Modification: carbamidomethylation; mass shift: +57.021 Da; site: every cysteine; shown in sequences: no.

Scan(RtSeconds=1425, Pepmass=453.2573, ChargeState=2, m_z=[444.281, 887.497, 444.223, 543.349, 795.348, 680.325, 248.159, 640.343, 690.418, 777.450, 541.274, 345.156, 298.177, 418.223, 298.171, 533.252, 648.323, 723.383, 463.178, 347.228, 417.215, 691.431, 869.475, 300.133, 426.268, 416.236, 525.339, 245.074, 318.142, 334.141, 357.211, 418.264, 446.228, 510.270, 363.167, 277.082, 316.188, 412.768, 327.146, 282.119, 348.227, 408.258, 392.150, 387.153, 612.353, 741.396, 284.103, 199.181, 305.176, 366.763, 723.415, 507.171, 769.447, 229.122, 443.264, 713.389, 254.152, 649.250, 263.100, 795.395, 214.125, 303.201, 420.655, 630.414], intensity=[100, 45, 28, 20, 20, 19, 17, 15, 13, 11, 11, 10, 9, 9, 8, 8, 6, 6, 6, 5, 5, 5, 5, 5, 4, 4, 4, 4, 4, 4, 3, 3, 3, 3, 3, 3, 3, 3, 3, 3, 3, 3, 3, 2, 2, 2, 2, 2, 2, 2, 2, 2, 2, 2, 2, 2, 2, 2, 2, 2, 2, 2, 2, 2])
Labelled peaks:
248.159  y2
347.228  y3
444.281  y4
543.349  y5
690.418  y6
777.450  y7
363.167  b3
426.268  y4-H2O
525.339  y5-H2O
345.156  b3-H2O
444.223  b4-H2O
541.274  b5-H2O
640.343  b6-H2O
741.396  b7-H2O
298.177  int PVT
443.264  int FVPV
Leading candidate: QSFVPVTK
How sure: 99%
Lower-ranked matches: none in contention
Mods: none
Intensity explained: 52%
Backbone bonds with an ion: 6 of 7
Source protein: 2,3-bisphosphoglycerate-dependent phosphoglycerate mutase (gpmA, B8GYN6)
Residues: 74-81
Taxon: Caulobacter vibrioides
Observed mass: 904.500 Da

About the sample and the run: Species: Caulobacter vibrioides NA1000. Conditions of this sample: strain: NA1000; medium: PYE. Protein cleavage by trypsin. What were the spectra measured on? timsTOF Pro.